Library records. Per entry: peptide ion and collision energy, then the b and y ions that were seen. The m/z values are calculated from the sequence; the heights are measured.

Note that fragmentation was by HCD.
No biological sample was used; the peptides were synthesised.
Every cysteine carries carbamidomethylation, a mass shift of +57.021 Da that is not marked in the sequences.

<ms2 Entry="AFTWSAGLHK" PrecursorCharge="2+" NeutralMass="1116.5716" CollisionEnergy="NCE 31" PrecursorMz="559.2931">
<peak_mz>147.1128 219.1128 284.1717 320.1605 397.2558 399.7165 450.2403 454.2773 486.2403 523.7745 525.3143 612.3464 798.4257 899.4734 1046.5417</peak_mz>
<abundance>440 600 270 250 20 100 350 140 20 110 230 1000 630 780 20</abundance>
<label>"y1" "b2" "y2" "b3" "y3" "y7^2" "y8^2" "y4" "b9^2" "y9^2" "y5" "y6" "y7" "y8" "y9"</label>
</ms2>

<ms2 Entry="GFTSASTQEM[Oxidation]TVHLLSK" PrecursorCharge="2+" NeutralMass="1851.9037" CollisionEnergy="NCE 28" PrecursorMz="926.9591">
<peak_mz>147.1128 205.0972 234.1448 306.1448 347.2289 393.1768 460.3130 464.2140 551.2460 597.3719 695.3558 730.8743 774.3903 780.3522 797.4880 824.9142 898.4484 944.5234 1073.5659 1201.6245 1302.6722 1389.7042 1393.6052 1460.7413 1506.6893 1547.7734 1619.7734</peak_mz>
<abundance>250 238 850 250 1000 75 500 225 100 925 513 413 600 75 325 587 213 275 612 550 550 987 75 225 238 75 100</abundance>
<label>"y1" "b2" "y2" "b3" "y3" "b4" "y4" "b5" "b6" "y5" "y12^2" "y13^2" "y14^2" "b8" "y7" "y15^2" "y16^2" "y8" "y9" "y10" "y11" "y12" "b13" "y13" "b14" "y14" "b15"</label>
</ms2>

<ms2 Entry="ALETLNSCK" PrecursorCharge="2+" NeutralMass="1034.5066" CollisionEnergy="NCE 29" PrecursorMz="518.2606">
<peak_mz>147.1128 185.1284 307.1435 311.1549 314.1711 394.1755 415.2187 426.2000 482.7420 508.2184 621.3025 722.3502 851.3928 964.4768</peak_mz>
<abundance>40 750 110 30 90 210 50 20 40 360 250 640 1000 30</abundance>
<label>"y1" "b2" "y2" "y5^2" "b3" "y3" "b4" "y7^2" "y8^2" "y4" "y5" "y6" "y7" "y8"</label>
</ms2>

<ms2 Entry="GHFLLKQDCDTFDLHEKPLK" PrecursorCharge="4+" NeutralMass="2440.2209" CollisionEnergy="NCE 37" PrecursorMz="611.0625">
<peak_mz>147.1128 195.0876 251.1535 260.1969 342.1561 357.2496 376.2267 412.7425 432.7687 455.2401 470.2560 485.3446 490.2822 563.8164 568.3242 607.7848 614.3872 625.3086 658.3086 671.8537 696.4191 749.7208 751.4461 751.8690 789.3563 809.3825 864.5302 873.4118 937.4593 939.5047 979.5571 1126.6255 1227.6732 1342.7002</peak_mz>
<abundance>270 1000 100 60 500 330 190 10 110 170 20 100 30 30 120 30 140 20 20 20 10 20 110 30 30 30 20 30 30 20 50 20 30 10</abundance>
<label>"y1" "b2" "y6^3" "y2" "b3" "y3" "y6^2" "b7^2" "y7^2" "b4" "b8^2" "y4" "y8^2" "y9^2" "b5" "b10^2" "y5" "y15^3" "b11^2" "y11^2" "b6" "y18^3" "y6" "y12^2" "b13^2" "y13^2" "y7" "y14^2" "y15^2" "b8" "y8" "y9" "y10" "y11"</label>
</ms2>

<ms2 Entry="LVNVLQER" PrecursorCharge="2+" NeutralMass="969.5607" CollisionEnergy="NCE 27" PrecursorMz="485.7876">
<peak_mz>175.1190 213.1598 304.1616 327.2027 379.7114 426.2711 429.2456 432.2201 545.3042 644.3726 758.4155 857.4839</peak_mz>
<abundance>40 210 20 150 20 40 20 110 340 160 1000 90</abundance>
<label>"y1" "b2" "y2" "b3" "y6^2" "b4" "y7^2" "y3" "y4" "y5" "y6" "y7"</label>
</ms2>